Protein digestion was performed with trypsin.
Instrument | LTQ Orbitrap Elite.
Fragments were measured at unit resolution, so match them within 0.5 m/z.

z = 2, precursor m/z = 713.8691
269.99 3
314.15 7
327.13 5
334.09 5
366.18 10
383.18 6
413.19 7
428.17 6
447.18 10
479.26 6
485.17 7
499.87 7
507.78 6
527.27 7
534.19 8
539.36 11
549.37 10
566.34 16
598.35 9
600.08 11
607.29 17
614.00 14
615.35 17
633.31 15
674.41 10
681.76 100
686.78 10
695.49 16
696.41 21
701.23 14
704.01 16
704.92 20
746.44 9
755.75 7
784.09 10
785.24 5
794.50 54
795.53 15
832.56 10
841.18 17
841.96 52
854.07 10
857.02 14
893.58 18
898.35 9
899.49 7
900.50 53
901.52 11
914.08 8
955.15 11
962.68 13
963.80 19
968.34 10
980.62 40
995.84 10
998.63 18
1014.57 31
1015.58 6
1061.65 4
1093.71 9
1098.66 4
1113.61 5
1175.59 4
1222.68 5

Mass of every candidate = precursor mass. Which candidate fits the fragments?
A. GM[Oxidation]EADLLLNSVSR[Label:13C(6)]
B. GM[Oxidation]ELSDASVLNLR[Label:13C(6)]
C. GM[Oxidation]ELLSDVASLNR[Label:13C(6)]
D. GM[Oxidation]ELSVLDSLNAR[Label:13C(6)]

Choose D, GM[Oxidation]ELSVLDSLNAR[Label:13C(6)]. b and y ions matched in the spectrum: 7 for A, 7 for B, 6 for C and 16 for D.

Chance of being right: 99%
Fragment ions: y3 +NAR[Label:13C(6)] at 366.18; y4 +L at 479.26; y5 +S at 566.34; y7 +LD at 794.50; y8 +V at 893.58; y9 +S at 980.62; y10 +L at 1093.71; y11 +E at 1222.68; b3 +GM[Oxidation]E at 334.09; b4 +L at 447.18; b5 +S at 534.19; b6 +V at 633.31; b7 +L at 746.44; b10 +DSL at 1061.65; b11 +N at 1175.59; y5-NH3 at 549.37; b6-H2O at 615.35; p-H2O++ at 704.92; y7 13C at 795.53